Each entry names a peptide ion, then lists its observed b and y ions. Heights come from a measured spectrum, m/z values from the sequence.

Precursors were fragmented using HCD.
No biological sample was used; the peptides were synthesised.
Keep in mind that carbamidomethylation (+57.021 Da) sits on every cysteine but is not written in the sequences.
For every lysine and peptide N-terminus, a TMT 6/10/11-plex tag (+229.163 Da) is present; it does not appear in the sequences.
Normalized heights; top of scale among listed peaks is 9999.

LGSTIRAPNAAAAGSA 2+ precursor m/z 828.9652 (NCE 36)
343.254/8363 b1
376.183/909 y5
400.276/2546 b2
487.308/1637 b3
570.340/3818 b9^2
588.355/4182 b4
605.859/7270 b10^2
641.377/9638 b11^2
676.896/7997 b12^2
701.440/2181 b5
729.353/1999 y9
784.441/9999 b15^2
857.541/1455 b6
956.491/1999 y11
1069.575/1637 y12
1170.623/1637 y13
1257.655/1637 y14
1281.748/1455 b11
1314.676/8725 y15
1352.785/909 b12

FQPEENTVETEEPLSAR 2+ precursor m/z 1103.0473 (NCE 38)
175.119/3000 y1
246.156/700 y2
333.188/1000 y3
377.239/9501 b1
446.272/300 y4
505.297/9999 b2
543.325/8900 y5
602.350/300 b3
672.367/2700 y6
731.393/1999 b4
801.410/500 y7
860.435/1300 b5
902.458/2400 y8
974.478/1000 b6
1031.500/1700 y9
1075.526/1200 b7
1130.569/1200 y10
1174.594/700 b8
1231.616/900 y11
1303.637/700 b9
1345.659/1500 y12
1474.702/1000 y13
1533.727/300 b11
1603.745/300 y14
1662.770/500 b12
1700.797/2300 y15

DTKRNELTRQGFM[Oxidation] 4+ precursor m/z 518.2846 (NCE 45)
166.053/4699 y1
313.122/500 y2
320.539/1899 b4^3
345.197/9999 b1
358.554/1300 b5^3
401.568/4899 b6^3
402.255/5497 b3^2
439.263/900 b7^3
446.245/1200 b2
472.945/2400 b8^3
480.306/800 b4^2
524.979/3798 b9^3
537.327/400 b5^2
575.980/1000 y12^3
601.848/1000 b6^2
658.390/500 b7^2
708.914/1400 b8^2

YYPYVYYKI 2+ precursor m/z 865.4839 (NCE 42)
393.234/9999 b1
489.360/2199 y2
556.297/4599 b2
652.423/1999 y3
815.486/1800 y4
816.413/1600 b4
914.555/700 y5
915.481/900 b5
1077.618/200 y6
1078.545/500 b6
1174.671/900 y7

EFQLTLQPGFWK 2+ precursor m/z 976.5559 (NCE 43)
359.213/8500 b1
376.276/5497 y1
506.281/5097 b2
562.355/3401 y2
603.348/200 y8^2
634.340/9999 b3
709.423/1100 y3
747.424/4599 b4
766.445/1000 y4
848.472/4199 b5
863.498/6401 y5
961.556/1200 b6
991.556/100 y6
1089.614/1100 b7
1104.640/300 y7
1205.688/200 y8